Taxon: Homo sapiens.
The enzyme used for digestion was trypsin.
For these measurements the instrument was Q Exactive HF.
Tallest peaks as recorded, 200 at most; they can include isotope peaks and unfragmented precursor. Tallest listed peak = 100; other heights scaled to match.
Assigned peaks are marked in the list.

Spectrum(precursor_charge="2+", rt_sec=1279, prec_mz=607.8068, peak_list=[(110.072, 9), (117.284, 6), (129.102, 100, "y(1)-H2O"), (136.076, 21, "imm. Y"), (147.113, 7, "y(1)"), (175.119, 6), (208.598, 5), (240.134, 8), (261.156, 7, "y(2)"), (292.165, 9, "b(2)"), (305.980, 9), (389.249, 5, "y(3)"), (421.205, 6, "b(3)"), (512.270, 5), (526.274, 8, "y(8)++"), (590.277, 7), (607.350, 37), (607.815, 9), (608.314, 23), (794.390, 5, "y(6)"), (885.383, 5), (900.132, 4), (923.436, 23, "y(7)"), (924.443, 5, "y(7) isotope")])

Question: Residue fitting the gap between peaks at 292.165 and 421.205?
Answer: Measured gap 129.040 versus residue mass 129.043: a match to glutamate (E).

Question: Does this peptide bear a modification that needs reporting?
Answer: No modification to report.

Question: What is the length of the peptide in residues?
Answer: Residue count: 9.

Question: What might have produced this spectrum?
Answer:
1) YKEEFEKNK (99%)

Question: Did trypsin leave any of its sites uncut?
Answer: Yes; the enzyme missed 2, after K2 and K7.